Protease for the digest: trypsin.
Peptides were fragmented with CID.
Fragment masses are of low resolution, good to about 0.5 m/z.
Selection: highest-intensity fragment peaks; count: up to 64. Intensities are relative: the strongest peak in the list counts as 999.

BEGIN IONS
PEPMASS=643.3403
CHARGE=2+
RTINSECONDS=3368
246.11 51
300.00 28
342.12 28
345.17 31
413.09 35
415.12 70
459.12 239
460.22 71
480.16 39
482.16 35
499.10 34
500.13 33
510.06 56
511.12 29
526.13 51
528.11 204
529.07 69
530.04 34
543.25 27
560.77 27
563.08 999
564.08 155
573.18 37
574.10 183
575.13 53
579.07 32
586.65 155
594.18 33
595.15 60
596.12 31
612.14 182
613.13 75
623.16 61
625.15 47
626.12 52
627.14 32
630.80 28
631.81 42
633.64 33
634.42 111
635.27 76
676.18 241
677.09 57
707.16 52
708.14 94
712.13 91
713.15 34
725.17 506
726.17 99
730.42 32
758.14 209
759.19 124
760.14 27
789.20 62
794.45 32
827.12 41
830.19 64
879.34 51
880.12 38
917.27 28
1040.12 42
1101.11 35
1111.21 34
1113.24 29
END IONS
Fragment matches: y2 (246.11) | y3 (345.17) | y4 (459.12) | y5 (574.10) | y7 (758.14) | b3 (300.00) | b4 (415.12) | b5 (528.11) | b7 (712.13) | b8 (827.12) | b5-H2O (510.06) | b6-H2O (623.16) | precursor-H2O^2 (634.42) | y4 iso1 (460.22) | b5 iso1 (529.07) | y5 iso1 (575.13) | b7 iso1 (713.15) | y7 iso1 (759.19)
Candidate: ALDDLIADNVAR
Assignment confidence: confident, 99%
Chemical formula: C54H92N16O20
Monoisotopic mass: 1284.6674 Da
Share of listed intensity explained: 30%
Bonds covered: 7 of 11
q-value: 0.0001
Neutral mass: 1284.666 Da
Residues whose order the peaks leave open: A1-D3, I6-A7, A11-R12